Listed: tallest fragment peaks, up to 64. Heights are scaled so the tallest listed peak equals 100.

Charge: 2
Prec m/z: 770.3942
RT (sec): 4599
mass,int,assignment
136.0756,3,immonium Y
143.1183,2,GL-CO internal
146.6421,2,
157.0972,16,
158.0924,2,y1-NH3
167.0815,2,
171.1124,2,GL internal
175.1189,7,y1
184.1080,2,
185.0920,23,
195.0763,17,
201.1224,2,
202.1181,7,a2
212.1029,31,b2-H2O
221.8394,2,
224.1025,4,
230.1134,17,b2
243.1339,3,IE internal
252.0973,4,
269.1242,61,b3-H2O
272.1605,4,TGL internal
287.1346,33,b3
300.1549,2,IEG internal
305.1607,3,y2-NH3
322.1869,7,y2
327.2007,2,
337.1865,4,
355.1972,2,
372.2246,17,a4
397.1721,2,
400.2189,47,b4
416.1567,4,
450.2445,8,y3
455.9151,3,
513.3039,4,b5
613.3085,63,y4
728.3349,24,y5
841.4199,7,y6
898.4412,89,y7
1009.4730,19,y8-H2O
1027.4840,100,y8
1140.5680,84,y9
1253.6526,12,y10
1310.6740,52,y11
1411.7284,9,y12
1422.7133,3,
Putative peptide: [Carbamidomethyl]-ATGLIEGLDYQFR
Estimated probability: 85%
PTMs: carbamidomethylation on the N-terminus
Formula: C69H106N18O22
Calculated mass: 1538.7729 Da
Error: +0.6 ppm
Matched intensity: 88%
Bond coverage: 12 of 12
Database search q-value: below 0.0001
Protein match: Titin (Ttn, A2ASS6)
Protein positions: 29607-29619
Taxon: Mus musculus
Order not shown by the fragments: none

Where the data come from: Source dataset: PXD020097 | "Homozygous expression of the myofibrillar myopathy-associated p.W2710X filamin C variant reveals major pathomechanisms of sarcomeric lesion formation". Sample from Mus musculus. The study examines homozygous knock-in mice carrying the myofibrillar myopathy-associated filamin C p.W2711X truncation to uncover mechanisms of sarcomeric lesion formation. Type I and type II fibers were laser-microdissected from soleus muscle of homozygous and wild-type mice and compared by label-free spectral-counting proteomics. The peptides result from digestion with trypsin. The experiment used Q Exactive as its mass spectrometer.